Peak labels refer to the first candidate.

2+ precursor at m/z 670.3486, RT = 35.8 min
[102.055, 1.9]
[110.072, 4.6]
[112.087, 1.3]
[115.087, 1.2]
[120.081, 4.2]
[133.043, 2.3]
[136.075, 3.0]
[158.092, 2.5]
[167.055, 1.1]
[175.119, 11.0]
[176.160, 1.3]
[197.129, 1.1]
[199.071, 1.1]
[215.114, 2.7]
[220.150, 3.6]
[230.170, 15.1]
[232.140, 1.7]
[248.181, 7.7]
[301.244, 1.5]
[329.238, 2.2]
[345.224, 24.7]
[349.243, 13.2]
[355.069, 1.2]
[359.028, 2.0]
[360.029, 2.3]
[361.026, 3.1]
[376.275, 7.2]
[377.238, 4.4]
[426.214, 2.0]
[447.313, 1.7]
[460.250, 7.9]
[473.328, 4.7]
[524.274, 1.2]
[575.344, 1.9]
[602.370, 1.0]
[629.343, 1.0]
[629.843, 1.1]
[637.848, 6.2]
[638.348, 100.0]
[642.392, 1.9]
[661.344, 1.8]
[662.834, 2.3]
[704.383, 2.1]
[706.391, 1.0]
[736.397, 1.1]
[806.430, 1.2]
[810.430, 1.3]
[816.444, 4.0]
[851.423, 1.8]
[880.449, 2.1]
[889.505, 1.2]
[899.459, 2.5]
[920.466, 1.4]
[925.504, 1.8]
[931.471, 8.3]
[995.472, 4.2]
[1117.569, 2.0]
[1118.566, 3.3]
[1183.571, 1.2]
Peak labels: [(112.09, "immonium R-NH3"), (120.08, "immonium F"), (158.09, "y1-NH3"), (175.12, "y1"), (215.11, "y2-NH3"), (230.17, "intact tag"), (232.14, "y2"), (345.22, "y3"), (349.24, "a1"), (377.24, "b1"), (460.25, "y4"), (524.27, "b2"), (638.35, "prec-CH4SO^2"), (661.34, "prec-H2O^2"), (816.44, "b6-CH4SO"), (880.45, "b6"), (899.46, "y9-CH4SO"), (931.47, "b7-CH4SO"), (995.47, "b7")]
Best match: [+229.1629]-FM[+15.9949]AGLDDLGR, 99%
Monoisotopic mass: 1338.6805 Da
Precursor error: +1.6 ppm
Intensity explained: 70%
Cleavages seen: 6 of 9
Protein match: cysteine desulfurase (DQK91_13070, A0A6P1ZGE8)
Position in protein: 277-286
Species: Oceanidesulfovibrio marinus
Order not fixed by the main ion series: A3-D6

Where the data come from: Sample origin: Oceanidesulfovibrio marinus. Recorded for this sample: run type: fraction series; strain: CS1; material: cells. Proteins were cut into peptides with trypsin. The fragmentation method was HCD, and the measurements were made on Q Exactive Plus.